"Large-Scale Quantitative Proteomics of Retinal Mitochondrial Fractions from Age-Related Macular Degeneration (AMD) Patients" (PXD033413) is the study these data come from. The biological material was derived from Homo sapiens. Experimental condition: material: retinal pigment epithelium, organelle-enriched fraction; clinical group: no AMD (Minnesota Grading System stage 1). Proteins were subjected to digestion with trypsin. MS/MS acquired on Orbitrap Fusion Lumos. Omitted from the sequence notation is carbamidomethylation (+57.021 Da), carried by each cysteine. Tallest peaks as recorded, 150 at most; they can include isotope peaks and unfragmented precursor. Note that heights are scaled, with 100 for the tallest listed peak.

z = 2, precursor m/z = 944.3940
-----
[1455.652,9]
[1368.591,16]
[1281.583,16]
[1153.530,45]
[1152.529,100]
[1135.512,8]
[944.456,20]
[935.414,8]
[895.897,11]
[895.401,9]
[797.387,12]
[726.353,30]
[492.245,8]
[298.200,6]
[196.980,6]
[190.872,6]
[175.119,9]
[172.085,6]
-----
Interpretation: ETSDSSEPEEAPHTTDR (secure)
Modifications: none
Chemical formula: C74H114N22O36
Theoretical neutral mass: 1886.7766 Da
Precursor error: -1.7 ppm
Backbone bonds with an ion: 8 of 16
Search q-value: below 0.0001
Protein: Rab effector MyRIP (MYRIP, Q8NFW9)
Measured neutral mass: 1886.773 Da
Stretches of unproven order: E1-D4, P8-E10, P12-H13, T14-D16
Interpreted peaks: 175.119 y1+, 492.245 y4+, 726.353 y6+, 797.387 y7+, 1135.512 y10-NH3+, 1152.529 y10+, 1153.530 y10+ iso1, 1281.583 y11+, 1368.591 y12+, 1455.652 y13+